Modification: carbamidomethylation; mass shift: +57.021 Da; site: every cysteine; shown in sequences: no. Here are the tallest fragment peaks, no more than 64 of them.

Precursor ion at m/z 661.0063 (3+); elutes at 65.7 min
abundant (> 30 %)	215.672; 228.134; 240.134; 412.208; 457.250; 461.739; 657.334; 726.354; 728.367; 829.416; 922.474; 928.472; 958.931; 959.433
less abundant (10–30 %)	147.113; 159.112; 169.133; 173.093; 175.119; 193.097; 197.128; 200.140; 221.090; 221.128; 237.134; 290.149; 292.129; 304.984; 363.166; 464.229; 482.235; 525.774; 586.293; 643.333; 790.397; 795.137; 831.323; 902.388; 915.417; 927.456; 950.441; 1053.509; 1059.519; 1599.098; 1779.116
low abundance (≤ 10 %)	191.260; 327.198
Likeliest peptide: HVTGSPFPVMVTAAEPANR - 99%
PTMs: none
Precursor error: +4.2 ppm
Intensity explained: 58%
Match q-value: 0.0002
Residues the ladder does not order: H1-V2, T3-S5, P16-N18
Assignments:
169.133  internal PV-CO
173.093  internal TA
175.119  y(1)
197.128  internal PV
237.134  b(2)
290.149  b(6)++
412.208  b(8)++
457.250  y(4)
461.739  b(9)++
464.229  b(5)-H2O
482.235  b(5)
586.293  y(5)
657.334  y(6)
726.354  b(7)
728.367  y(7)
829.416  y(8)
922.474  b(9)
928.472  y(9)
1053.509  b(10)
1059.519  y(10)

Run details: The proteins were cleaved with trypsin. These are HCD spectra acquired on Q Exactive HF-X.